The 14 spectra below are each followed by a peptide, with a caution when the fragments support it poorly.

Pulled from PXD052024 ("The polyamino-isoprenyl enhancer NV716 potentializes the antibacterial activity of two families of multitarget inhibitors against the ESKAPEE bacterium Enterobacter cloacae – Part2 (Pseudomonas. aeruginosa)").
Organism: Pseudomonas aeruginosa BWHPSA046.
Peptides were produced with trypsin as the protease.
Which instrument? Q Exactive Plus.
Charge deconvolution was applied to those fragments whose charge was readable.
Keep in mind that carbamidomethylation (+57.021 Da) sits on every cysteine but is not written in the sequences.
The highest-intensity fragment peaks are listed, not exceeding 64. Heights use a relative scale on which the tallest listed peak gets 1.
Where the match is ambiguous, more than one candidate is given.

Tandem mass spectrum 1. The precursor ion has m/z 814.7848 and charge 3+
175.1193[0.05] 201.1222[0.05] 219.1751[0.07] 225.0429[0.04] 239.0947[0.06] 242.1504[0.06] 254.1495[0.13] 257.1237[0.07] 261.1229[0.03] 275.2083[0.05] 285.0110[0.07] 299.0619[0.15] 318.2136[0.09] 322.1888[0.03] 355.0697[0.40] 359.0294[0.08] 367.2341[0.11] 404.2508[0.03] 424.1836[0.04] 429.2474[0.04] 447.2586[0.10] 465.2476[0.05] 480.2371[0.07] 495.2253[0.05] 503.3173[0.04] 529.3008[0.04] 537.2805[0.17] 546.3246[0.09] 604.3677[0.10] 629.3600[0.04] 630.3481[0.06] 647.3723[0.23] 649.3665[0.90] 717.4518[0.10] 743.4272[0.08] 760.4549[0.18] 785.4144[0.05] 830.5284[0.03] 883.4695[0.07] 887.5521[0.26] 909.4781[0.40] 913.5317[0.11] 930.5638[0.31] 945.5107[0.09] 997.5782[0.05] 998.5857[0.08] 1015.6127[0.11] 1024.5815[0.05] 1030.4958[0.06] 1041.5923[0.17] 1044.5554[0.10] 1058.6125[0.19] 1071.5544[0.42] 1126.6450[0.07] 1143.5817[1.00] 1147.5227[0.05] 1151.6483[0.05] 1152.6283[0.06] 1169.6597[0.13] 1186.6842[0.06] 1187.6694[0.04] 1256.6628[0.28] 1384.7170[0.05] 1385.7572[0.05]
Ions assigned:
318.2136  y2
447.2586  y3
546.3246  y4
647.3723  y5
760.4549  y6
930.5638  y8
1058.6125  y9
1186.6842  y10
465.2476  b4
649.3665  b6
909.4781  b8
1143.5817  b10
1256.6628  b11
1384.7170  b12
785.4144  b14^2+
429.2474  y3-18
529.3008  y4-17
629.3600  y5-18
630.3481  y5-17
743.4272  y6-17
913.5317  y8-17
1041.5923  y9-17
1169.6597  y10-17
945.5107  y16-17^2+
201.1222  a2
242.1504  internal-IQ
257.1237  internal-QQ
261.1229  internal-PY
322.1888  internal-HAI
424.1836  internal-PYY
495.2253  internal-PYYA
Best match: DLVHAIPYYAIQQGLLTVEK(+43.01)K, probable, 85% or DLVHAIPYYAIQQGLLTVEKK(+43.01), outside chance, 5%
Mods: carbamylation on K20; Theoretical neutral mass: 2441.3318 Da; Share of listed intensity explained: 61%; Observed mass: 2441.333 Da; Stretches of unproven order: D1-H4, A5-I6, P7-Y8, Y9-A10, K20-K21

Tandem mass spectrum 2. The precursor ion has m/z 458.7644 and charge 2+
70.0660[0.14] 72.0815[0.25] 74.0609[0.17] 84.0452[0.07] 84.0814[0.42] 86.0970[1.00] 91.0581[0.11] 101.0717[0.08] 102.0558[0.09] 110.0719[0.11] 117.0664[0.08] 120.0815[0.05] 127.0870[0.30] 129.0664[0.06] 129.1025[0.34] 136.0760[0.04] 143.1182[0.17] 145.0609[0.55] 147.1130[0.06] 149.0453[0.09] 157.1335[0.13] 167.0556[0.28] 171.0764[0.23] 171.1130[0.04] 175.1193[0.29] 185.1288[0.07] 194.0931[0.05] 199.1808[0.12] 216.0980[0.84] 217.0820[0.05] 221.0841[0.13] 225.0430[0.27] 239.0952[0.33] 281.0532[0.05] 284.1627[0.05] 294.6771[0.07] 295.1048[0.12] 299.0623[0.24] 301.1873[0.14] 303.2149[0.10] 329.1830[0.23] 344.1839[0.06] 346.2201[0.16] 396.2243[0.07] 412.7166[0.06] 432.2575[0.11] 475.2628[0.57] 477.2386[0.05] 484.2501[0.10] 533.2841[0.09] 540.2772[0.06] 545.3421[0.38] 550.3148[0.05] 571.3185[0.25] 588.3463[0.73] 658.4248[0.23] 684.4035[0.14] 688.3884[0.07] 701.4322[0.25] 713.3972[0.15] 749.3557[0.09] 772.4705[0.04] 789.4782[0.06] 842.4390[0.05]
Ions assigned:
175.1193  y1
346.2201  y2
475.2628  y3
588.3463  y4
294.6771  y4^2+
701.4322  y5
772.4705  y6
145.0609  b2
216.0980  b3
329.1830  b4
684.4035  y5-17
117.0664  a2
301.1873  a4
101.0717  internal-GA-28
129.0664  internal-GA
157.1335  internal-AL-28
185.1288  internal-AL
84.0452  immonium E-18
86.0970  immonium L/I
102.0558  immonium E
Best match: SGALIEK(+43.01)R, probable, 90%
Mods: carbamylation on K7; Theoretical neutral mass: 915.5138 Da; Share of listed intensity explained: 47%; Observed mass: 915.514 Da; Stretches of unproven order: S1-G2

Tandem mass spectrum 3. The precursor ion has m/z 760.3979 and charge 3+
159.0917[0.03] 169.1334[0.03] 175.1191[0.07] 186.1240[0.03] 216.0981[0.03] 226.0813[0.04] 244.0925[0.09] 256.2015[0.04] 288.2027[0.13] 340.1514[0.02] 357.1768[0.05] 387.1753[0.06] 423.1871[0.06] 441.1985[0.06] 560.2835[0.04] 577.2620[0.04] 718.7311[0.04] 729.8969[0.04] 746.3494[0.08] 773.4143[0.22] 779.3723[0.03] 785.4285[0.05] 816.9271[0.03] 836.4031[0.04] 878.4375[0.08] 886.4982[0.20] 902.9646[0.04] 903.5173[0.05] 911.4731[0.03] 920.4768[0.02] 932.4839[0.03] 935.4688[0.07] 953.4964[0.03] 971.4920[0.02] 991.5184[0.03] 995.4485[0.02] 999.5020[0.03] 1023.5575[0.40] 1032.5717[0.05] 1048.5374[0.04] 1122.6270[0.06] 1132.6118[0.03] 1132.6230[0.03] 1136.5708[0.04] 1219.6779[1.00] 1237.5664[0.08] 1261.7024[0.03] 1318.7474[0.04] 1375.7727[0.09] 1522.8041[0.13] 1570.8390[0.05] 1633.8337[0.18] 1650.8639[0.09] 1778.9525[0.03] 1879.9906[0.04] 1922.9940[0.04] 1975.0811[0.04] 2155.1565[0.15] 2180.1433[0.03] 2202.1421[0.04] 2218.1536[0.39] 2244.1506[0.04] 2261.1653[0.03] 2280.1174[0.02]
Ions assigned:
175.1191  y1
288.2027  y2
773.4143  y6
886.4982  y7
1023.5575  y8
1122.6270  y9
1219.6779  y10
1318.7474  y11
1375.7727  y12
1522.8041  y13
1650.8639  y14
1922.9940  y16
244.0925  b2
357.1768  b3
1633.8337  y14-17
816.9271  y14-18^2+
902.9646  y15-17^2+
953.4964  y16-17^2+
226.0813  b2-18
340.1514  b3-17
441.1985  b4-17
216.0981  a2
Best match: QDLTK(+43.01)QM(+15.99)GVPVHINIEEIR, probable, 90%
Mods: carbamylation on K5 and oxidation on M7; Theoretical neutral mass: 2278.1740 Da; Share of listed intensity explained: 58%; Observed mass: 2278.172 Da; Stretches of unproven order: Q1-D2, T4-K5, N14-E17

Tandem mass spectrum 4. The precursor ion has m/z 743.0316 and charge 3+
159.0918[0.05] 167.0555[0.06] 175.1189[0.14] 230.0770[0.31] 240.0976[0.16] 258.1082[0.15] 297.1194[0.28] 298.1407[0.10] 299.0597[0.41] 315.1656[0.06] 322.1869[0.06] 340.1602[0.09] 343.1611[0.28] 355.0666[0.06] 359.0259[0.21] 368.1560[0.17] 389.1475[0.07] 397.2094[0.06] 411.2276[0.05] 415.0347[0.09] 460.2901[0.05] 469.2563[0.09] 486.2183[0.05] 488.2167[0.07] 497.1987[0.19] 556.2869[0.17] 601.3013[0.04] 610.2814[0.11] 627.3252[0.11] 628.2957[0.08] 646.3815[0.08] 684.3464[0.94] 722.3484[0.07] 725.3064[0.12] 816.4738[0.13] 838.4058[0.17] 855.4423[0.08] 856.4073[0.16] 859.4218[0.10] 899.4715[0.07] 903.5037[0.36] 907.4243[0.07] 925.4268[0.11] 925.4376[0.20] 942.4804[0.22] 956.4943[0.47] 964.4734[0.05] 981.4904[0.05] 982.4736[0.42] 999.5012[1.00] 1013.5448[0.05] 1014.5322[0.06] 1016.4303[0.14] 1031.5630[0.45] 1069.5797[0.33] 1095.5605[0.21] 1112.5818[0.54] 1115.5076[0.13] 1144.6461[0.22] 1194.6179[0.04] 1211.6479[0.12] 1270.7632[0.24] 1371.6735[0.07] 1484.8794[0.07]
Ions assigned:
175.1189  y1
322.1869  y2
469.2563  y3
556.2869  y4
627.3252  y5
684.3464  y6
855.4423  y7
942.4804  y8
999.5012  y9
1112.5818  y10
1211.6479  y11
1371.6735  y12
258.1082  b2
628.2957  b6
856.4073  b8
1016.4303  b9
1115.5076  b10
981.4904  y9-18
982.4736  y9-17
1095.5605  y10-17
1194.6179  y11-17
240.0976  b2-18
297.1194  b3-18
368.1560  b4-18
497.1987  b5-18
610.2814  b6-18
725.3064  b7-18
389.1475  internal-DLC
488.2167  internal-DLCV
Best match: EQGAEIDLCVIGSK(+43.01)GASFFR, probable, 90%
Mods: carbamylation on K14; Theoretical neutral mass: 2226.0739 Da; Share of listed intensity explained: 54%; Observed mass: 2226.073 Da; Stretches of unproven order: E1-Q2, G3-I6, D7-L8

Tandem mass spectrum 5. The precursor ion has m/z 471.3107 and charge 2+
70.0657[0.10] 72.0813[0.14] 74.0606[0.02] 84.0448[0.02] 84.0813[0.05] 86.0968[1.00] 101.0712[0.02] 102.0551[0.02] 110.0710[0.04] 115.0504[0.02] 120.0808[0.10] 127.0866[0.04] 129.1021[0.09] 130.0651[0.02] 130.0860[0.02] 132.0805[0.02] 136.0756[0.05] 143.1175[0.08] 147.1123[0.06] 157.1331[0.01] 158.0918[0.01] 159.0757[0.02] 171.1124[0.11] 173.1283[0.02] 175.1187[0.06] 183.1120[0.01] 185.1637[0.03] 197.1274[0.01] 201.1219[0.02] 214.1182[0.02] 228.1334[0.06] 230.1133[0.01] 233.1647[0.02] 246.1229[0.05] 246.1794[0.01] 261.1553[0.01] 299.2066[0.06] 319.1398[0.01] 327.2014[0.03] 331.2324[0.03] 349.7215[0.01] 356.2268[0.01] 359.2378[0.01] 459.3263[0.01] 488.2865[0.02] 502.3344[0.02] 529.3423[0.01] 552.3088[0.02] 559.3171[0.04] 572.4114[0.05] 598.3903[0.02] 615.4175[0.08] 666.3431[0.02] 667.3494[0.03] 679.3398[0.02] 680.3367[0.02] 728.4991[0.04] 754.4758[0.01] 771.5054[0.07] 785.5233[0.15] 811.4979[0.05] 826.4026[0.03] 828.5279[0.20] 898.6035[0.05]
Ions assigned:
147.1123  y1
331.2324  y3
502.3344  y4
615.4175  y5
771.5054  y7
828.5279  y8
171.1124  b2
228.1334  b3
327.2014  b4
129.1021  y1-18
130.0860  y1-17
598.3903  y5-17
754.4758  y7-17
811.4979  y8-17
143.1175  a2
299.2066  a4
115.0504  internal-GG
214.1182  internal-GGV
356.2268  internal-LK(+43.01)A
72.0813  immonium V
84.0813  immonium K-17
86.0968  immonium L/I
Best match: LGGVLK(+43.01)ALK, probable, 90%
Mods: carbamylation on K6; Theoretical neutral mass: 940.6070 Da; Share of listed intensity explained: 63%; Observed mass: 940.607 Da; Stretches of unproven order: A7-L8

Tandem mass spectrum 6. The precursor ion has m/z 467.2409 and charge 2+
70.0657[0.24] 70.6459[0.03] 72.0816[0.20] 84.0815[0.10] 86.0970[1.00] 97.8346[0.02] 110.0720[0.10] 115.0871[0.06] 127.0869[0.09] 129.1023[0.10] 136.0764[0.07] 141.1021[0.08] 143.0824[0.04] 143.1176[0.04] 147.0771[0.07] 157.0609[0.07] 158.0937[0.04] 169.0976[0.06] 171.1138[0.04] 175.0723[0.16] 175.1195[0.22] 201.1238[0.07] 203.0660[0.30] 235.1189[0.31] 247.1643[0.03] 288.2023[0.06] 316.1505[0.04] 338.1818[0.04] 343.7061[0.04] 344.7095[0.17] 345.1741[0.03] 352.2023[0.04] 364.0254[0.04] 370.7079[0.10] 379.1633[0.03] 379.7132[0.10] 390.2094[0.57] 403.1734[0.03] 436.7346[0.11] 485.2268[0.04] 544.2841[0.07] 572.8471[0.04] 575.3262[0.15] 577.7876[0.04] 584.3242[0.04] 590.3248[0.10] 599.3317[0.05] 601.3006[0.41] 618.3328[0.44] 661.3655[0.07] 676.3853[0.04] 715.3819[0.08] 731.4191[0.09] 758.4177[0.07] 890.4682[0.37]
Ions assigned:
175.1195  y1
390.2094  y4
618.3328  y6
731.4191  y7
203.0660  b2
316.1505  b3
601.3006  b6
158.0937  y1-17
544.2841  y5-17
175.0723  a2
143.1176  internal-LG-28
171.1138  internal-LG
86.0970  immonium L/I
Best match: SDLGK(+43.01)GASR, probable, 90%
Mods: carbamylation on K5; Theoretical neutral mass: 932.4676 Da; Share of listed intensity explained: 49%; Observed mass: 932.467 Da; Stretches of unproven order: S1-D2, G4-K5, A7-S8

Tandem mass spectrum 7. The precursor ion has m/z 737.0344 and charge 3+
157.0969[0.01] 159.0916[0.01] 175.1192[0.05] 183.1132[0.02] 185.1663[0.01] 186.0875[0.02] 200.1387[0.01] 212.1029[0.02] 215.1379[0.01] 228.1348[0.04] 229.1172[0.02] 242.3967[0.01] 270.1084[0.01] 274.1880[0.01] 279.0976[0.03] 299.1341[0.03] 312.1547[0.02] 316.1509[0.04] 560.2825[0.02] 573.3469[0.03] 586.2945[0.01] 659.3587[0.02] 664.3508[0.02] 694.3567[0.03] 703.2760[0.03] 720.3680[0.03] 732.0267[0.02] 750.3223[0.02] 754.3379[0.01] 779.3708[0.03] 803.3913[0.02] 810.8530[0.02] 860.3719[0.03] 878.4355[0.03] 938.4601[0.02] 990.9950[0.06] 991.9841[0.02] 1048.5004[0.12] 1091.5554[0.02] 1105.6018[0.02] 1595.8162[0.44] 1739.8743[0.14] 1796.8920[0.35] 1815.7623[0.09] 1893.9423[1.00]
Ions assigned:
175.1192  y1
573.3469  y4
1595.8162  y13
1739.8743  y15
1796.8920  y16
1893.9423  y17
990.9950  y18^2+
1048.5004  y19^2+
229.1172  b2
316.1509  b3
938.4601  b10
200.1387  internal-VQ-28
212.1029  internal-PGG
228.1348  internal-VQ
279.0976  internal-YD
299.1341  internal-SPGG
Best match: IN(+0.98)SPGGSPVQSGYIYDEIRR, probable, 90%
Mods: deamidation on N2; Theoretical neutral mass: 2208.0811 Da; Share of listed intensity explained: 80%; Observed mass: 2208.081 Da; Stretches of unproven order: G6-S7, P8-Q10, S11-D16, E17-R19

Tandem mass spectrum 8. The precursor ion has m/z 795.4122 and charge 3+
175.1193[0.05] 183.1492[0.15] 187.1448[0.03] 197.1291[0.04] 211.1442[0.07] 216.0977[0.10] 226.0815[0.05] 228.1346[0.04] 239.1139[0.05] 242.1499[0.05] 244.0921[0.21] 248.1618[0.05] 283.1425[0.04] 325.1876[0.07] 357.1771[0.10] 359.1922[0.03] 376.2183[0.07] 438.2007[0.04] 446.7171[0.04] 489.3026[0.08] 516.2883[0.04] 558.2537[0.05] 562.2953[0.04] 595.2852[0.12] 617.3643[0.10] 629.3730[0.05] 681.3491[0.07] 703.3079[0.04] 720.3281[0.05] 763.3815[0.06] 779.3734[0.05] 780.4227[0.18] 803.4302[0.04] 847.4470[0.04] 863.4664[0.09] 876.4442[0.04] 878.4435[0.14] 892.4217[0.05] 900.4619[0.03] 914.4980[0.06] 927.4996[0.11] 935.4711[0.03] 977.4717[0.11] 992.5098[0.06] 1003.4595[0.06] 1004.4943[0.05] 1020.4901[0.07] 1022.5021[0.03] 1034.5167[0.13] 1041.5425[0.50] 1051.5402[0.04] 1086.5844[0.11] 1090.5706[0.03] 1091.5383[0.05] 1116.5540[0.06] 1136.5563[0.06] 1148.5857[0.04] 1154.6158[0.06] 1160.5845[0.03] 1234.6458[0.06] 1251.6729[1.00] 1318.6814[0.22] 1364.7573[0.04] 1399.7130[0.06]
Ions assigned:
248.1618  y2
376.2183  y3
489.3026  y4
617.3643  y5
780.4227  y6
927.4996  y7
1041.5425  y8
1154.6158  y9
1251.6729  y10
1364.7573  y11
244.0921  b2
357.1771  b3
558.2537  b5
892.4217  b7
446.7171  b7^2+
1020.4901  b8
359.1922  y3-17
1234.6458  y10-17
226.0815  b2-18
703.3079  b6-18
438.2007  b7-17^2+
1003.4595  b8-17
1116.5540  b9-17
216.0977  a2
183.1492  internal-LP-28
211.1442  internal-LP
228.1346  internal-LN
242.1499  internal-QL
325.1876  internal-PIN
763.3815  internal-PINFYQ
Best match: NELNSYK(+43.01)QLPINFYQIQTK, probable, 90%
Mods: carbamylation on K7; Theoretical neutral mass: 2383.2172 Da; Share of listed intensity explained: 63%; Observed mass: 2383.215 Da; Stretches of unproven order: N1-E2, N4-S5, Y6-K7, T18-K19

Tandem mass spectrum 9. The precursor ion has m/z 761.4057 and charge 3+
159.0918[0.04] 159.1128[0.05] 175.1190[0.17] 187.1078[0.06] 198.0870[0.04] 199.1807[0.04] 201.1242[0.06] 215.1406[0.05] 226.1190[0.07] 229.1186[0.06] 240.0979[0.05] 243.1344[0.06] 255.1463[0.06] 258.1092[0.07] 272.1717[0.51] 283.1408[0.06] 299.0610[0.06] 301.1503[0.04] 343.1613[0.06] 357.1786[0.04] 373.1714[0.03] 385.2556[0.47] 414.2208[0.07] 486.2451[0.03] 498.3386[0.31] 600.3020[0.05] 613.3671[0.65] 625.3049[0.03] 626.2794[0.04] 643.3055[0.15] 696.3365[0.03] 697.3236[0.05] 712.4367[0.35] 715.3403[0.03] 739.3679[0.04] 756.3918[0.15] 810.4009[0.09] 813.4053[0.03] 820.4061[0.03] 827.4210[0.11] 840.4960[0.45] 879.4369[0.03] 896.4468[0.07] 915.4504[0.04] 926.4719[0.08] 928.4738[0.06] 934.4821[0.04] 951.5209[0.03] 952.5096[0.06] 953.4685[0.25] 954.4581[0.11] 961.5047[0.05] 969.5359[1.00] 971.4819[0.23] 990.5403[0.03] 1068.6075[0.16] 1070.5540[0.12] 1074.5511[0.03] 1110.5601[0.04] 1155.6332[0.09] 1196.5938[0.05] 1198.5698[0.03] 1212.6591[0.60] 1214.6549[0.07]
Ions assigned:
175.1190  y1
272.1717  y2
385.2556  y3
498.3386  y4
613.3671  y5
712.4367  y6
840.4960  y7
969.5359  y8
1068.6075  y9
1155.6332  y10
1212.6591  y11
243.1344  b2
643.3055  b5
756.3918  b6
827.4210  b7
414.2208  b7^2+
971.4819  b9
486.2451  b9^2+
1070.5540  b10
255.1463  y2-17
951.5209  y8-18
952.5096  y8-17
926.4719  y18-17^2+
626.2794  b5-17
739.3679  b6-17
810.4009  b7-17
896.4468  b8-18
953.4685  b9-18
954.4581  b9-17
1196.5938  b12-18
215.1406  a2
159.1128  internal-SV-28
187.1078  internal-SV
201.1242  internal-DL-28
229.1186  internal-DL
240.0979  internal-EQ-18
258.1092  internal-EQ
283.1408  internal-EK(+43.01)-18
301.1503  internal-EK(+43.01)
343.1613  internal-NDL
357.1786  internal-VEQ
373.1714  internal-GSVE
Best match: IEK(+43.01)NDLASGVGSVEQVDILPR, probable, 85%
Mods: carbamylation on K3; Theoretical neutral mass: 2281.1914 Da; Share of listed intensity explained: 89%; Observed mass: 2281.195 Da; Stretches of unproven order: I1-E2, K3-D5, S8-G9

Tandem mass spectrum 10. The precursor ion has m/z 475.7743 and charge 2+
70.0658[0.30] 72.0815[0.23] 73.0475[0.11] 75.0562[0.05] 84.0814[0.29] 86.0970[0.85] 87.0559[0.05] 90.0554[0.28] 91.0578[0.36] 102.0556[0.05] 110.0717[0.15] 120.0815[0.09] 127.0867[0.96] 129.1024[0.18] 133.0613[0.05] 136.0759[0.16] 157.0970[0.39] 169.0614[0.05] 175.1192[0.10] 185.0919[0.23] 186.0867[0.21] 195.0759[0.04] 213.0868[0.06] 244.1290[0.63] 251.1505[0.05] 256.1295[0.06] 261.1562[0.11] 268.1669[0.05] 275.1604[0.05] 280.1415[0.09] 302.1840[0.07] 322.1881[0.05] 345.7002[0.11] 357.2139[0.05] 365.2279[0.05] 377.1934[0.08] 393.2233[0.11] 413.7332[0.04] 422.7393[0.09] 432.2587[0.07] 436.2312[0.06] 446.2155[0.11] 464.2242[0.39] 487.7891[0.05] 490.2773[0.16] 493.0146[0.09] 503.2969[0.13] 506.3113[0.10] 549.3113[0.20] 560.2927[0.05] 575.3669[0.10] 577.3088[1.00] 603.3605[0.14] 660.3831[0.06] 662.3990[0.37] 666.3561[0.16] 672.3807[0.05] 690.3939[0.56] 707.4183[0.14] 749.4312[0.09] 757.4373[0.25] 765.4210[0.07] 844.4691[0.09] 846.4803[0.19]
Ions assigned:
90.0554  y1
261.1562  y2
432.2587  y8^2+
185.0919  b2
256.1295  b3
464.2242  b5
577.3088  b6
690.3939  b7
345.7002  b7^2+
244.1290  y2-17
357.2139  y3-17
749.4312  y7-17
846.4803  y8-17
446.2155  b5-18
672.3807  b7-18
844.4691  b8-17
422.7393  b8-17^2+
157.0970  a2
436.2312  a5
549.3113  a6
662.3990  a7
251.1505  internal-HI
280.1415  internal-AAH
322.1881  internal-AHI
377.1934  internal-PAAH
393.2233  internal-AAHI
490.2773  internal-PAAHI
603.3605  internal-PAAHII
70.0658  immonium P
86.0970  immonium L/I
110.0717  immonium H
Best match: SPAAHIIK(+43.01)A, probable, 90%
Mods: carbamylation on K8; Theoretical neutral mass: 949.5345 Da; Share of listed intensity explained: 61%; Observed mass: 949.534 Da; Stretches of unproven order: A4-H5

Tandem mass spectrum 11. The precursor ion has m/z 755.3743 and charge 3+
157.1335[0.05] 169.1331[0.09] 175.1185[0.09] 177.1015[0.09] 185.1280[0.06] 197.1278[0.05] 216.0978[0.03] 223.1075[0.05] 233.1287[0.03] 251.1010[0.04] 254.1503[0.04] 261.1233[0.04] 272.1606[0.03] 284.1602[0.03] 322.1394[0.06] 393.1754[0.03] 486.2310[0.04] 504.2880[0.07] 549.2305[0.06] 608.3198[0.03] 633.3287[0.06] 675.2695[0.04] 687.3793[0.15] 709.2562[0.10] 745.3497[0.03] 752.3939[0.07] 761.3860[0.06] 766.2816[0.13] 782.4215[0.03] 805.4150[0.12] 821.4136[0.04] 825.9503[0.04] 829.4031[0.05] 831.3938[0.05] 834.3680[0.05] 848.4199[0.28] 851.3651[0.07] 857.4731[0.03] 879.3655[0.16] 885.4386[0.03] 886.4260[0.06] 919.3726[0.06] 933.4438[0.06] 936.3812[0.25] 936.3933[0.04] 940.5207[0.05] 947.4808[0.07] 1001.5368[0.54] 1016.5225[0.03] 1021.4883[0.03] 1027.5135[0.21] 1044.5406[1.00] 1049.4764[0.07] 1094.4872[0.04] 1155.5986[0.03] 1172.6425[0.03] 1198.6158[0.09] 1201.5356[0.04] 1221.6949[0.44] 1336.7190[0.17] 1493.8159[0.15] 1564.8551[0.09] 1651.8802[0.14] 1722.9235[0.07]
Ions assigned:
175.1185  y1
1094.4872  y10
486.2310  b4
885.4386  b8
633.3287  b12-18^2+
Best match: ERAEGQTLVAIDSGANVNFDR at M+2, outside chance, 35% or ERAEGQ(+0.98)TLVAIDSGANVNFDR at M+1, outside chance, 5%
Observed mass: 2263.101 Da (M+2 peak)

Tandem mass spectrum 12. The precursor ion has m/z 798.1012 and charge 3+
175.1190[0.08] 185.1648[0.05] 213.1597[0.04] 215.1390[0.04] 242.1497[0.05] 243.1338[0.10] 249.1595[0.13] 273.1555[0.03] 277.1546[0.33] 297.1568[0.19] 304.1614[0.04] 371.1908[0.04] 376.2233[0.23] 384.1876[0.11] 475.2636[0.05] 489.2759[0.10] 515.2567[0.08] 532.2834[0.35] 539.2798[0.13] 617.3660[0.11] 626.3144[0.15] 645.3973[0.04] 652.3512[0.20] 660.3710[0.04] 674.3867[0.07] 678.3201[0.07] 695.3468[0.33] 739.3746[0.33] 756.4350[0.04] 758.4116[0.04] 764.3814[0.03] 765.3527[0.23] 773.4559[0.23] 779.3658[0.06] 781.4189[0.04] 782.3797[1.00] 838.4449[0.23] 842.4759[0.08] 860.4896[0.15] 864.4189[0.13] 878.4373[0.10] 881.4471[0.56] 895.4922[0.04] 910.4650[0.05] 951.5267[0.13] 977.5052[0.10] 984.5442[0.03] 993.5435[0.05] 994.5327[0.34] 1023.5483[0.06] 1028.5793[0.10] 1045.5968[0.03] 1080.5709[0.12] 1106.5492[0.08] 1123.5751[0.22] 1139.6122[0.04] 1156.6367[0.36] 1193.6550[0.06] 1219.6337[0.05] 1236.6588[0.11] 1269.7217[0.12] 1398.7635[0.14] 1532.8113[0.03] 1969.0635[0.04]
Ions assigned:
175.1190  y1
1156.6367  y10
984.5442  y18^2+
910.4650  b9
1080.5709  b11
1236.6588  b12
1139.6122  y10-17
1219.6337  b12-17
660.3710  b13-18^2+
Best match: DLPVVDVDGAVRTPGITQPMRR, outside chance, 30%
Observed mass: 2391.282 Da

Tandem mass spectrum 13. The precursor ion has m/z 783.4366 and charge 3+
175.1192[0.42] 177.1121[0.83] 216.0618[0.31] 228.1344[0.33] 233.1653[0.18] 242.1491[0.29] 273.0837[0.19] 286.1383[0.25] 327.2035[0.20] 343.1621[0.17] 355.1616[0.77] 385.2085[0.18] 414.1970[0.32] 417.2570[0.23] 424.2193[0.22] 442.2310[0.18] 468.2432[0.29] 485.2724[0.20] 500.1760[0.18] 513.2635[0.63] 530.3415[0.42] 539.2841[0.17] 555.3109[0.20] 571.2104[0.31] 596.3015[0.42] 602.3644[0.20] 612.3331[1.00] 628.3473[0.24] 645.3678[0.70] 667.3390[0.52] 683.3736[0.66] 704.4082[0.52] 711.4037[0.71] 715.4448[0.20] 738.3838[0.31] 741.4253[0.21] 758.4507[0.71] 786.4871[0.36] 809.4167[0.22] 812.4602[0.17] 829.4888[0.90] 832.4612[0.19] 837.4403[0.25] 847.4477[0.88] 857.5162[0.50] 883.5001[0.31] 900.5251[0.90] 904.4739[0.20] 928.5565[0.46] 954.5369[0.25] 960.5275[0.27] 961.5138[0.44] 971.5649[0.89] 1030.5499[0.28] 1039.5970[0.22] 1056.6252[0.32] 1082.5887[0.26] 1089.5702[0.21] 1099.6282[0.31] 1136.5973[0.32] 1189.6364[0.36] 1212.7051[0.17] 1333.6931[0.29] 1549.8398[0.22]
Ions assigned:
175.1192  y1
417.2570  y3
530.3415  y4
645.3678  y5
758.4507  y6
829.4888  y7
900.5251  y8
971.5649  y9
1099.6282  y10
1212.7051  y11
228.1344  b3
327.2035  b4
442.2310  b5
513.2635  b6
612.3331  b7
711.4037  b8
1136.5973  b12
628.3473  y5-17
741.4253  y6-17
812.4602  y7-17
883.5001  y8-17
954.5369  y9-17
1082.5887  y10-17
1549.8398  y14-17
424.2193  b5-18
485.2724  a6
242.1491  internal-QL
286.1383  internal-AVD
343.1621  internal-GAVD
355.1616  internal-PEQ
385.2085  internal-VDAV
468.2432  internal-PEQL
596.3015  internal-PEQLQ
667.3390  internal-PEQLQA
Best match: VGAVDAVVAPEQLQAAALDLAK(+43.01)R, probable, 90%
Mods: carbamylation on K22; Theoretical neutral mass: 2347.2860 Da; Share of listed intensity explained: 58%; Observed mass: 2347.288 Da; Stretches of unproven order: V1-A3, A9-Q12, A21-K22

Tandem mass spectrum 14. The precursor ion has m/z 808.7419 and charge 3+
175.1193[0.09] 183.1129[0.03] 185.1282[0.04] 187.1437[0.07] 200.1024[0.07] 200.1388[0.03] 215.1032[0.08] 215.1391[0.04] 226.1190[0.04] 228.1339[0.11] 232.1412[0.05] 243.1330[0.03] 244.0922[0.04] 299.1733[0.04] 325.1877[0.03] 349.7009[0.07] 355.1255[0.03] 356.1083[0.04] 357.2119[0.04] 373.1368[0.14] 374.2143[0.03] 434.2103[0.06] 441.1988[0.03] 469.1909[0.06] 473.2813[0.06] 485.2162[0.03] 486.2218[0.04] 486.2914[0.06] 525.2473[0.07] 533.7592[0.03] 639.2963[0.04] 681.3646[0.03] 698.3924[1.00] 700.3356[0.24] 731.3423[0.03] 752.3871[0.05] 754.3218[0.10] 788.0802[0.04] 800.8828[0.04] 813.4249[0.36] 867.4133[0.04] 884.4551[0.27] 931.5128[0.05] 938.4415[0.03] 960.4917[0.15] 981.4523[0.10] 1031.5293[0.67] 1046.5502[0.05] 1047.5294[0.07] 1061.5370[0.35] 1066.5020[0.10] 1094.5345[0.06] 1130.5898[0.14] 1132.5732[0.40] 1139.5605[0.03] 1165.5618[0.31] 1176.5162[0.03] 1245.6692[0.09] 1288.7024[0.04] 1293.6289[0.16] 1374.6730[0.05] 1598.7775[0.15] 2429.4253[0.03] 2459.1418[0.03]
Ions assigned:
175.1193  y1
374.2143  y3
473.2813  y4
698.3924  y6
349.7009  y6^2+
813.4249  y7
884.4551  y8
1031.5293  y9
1130.5898  y10
228.1339  b3
325.1877  b4
485.2162  b5
639.2963  b7
752.3871  b8
981.4523  b10
1094.5345  b11
1165.5618  b12
1293.6289  b13
681.3646  y6-17
1139.5605  y21-17^2+
1374.6730  b14-18
200.1388  a3
185.1282  internal-LA
200.1024  internal-AQ
226.1190  internal-PQ
299.1733  internal-AQV
525.2473  internal-PCGPI
Best match: AGVPCGPINDLAQVFADPQVQAR at M+1, secure, 99%
Mods: only the fixed ones; Theoretical neutral mass: 2422.2063 Da; Share of listed intensity explained: 58%; Observed mass: 2423.204 Da (M+1 peak); Stretches of unproven order: A1-V3, G6-P7, N9-D10, P18-Q19, Q21-A22